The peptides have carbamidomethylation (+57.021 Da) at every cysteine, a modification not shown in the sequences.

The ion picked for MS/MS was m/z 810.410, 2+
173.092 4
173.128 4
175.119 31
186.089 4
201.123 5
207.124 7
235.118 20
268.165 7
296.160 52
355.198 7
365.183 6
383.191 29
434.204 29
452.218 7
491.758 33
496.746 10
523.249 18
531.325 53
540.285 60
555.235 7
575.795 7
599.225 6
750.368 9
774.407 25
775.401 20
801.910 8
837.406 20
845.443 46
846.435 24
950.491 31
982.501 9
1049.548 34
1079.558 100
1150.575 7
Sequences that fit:
1. [-17.0265]-QALSSAPHAQDAATLR, 99%
PTMs: cyclisation to pyroglutamate on the N-terminus; Molecular formula: C68H110N22O24; Share of listed intensity explained: 72%; Bond coverage: 9 of 15; Protein match: 2`,3`-cyclic-nucleotide 2`-phosphodiesterase, putative (SPO3542, Q5LMM1); Location: 6-21; Protein's organism: Ruegeria pomeroyi; Observed mass: 1618.805 Da; Residues whose order the peaks leave open: Q1-L3, Q10-D11, A12-L15
Peak labels: 175.119: y1 +R | 531.325: y5 | 774.407: y7 +QD | 845.443: y8 +A | 982.501: y9 +H | 491.758: y9(2+) | 1079.558: y10 +P | 540.285: y10(2+) | 575.795: y11(2+) +A | 296.160: b3 +[-17.0265]-QAL | 383.191: b4 +S | 365.183: b4-H2O | 452.218: b5-H2O | 523.249: b6-H2O | 268.165: a3 | 355.198: a4 | 173.092: internal AT | 173.128: internal LS-CO | 201.123: internal LS | 207.124: internal PH-CO | 235.118: internal PH

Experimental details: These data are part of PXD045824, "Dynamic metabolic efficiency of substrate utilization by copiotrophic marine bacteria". Species listed for the study: Alteromonas macleodii and Ruegeria pomeroyi DSS-3. Sample conditions: strain: DSS-3; material: cells; medium: acetate. The protease here was trypsin. Instrument: Orbitrap Fusion.